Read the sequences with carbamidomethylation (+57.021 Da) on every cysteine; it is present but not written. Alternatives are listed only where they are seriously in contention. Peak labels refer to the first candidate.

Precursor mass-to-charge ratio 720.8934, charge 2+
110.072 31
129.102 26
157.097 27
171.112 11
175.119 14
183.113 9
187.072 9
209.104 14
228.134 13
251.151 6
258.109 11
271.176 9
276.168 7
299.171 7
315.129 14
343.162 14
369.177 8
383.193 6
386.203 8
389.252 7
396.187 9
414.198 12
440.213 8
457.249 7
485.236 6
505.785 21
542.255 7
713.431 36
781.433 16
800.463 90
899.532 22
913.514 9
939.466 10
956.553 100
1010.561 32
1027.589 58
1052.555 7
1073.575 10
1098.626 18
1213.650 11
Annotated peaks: 175.12 y1 +R, 276.17 y2 +T, 389.25 y3 +I, 713.43 y6 +PNL, 800.46 y7 +S, 899.53 y8 +V, 956.55 y9 +G, 1027.59 y10 +A, 1098.63 y11 +A, 1213.65 y12 +D, 157.10 b2 +GV, 228.13 b3 +A, 343.16 b4 +D, 414.20 b5 +A, 485.24 b6 +A, 542.26 b7 +G, 1010.56 y10-17, 505.79 y10-17^2, 396.19 b5-18, 129.10 a2, 386.20 a5, 171.11 int(VA), 187.07 int(AD), 258.11 int(ADA), 299.17 int(AAGV), 315.13 int(DAAG)
Peptide candidates:
1. GVADAAGVSPNLITR - very high, 99%
Modified residues: none
Calculated monoisotopic mass: 1439.7732 Da
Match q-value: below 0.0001
Protein match: TetR-family transcriptional regulator (FRAAL5462, Q0REL3)

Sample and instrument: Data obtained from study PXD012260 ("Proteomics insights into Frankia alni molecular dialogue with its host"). The biological source of the sample is Frankia alni ACN14a. Recorded for this sample: strain: ACN14a. The proteins underwent trypsin digestion. Acquisition was done on Q Exactive.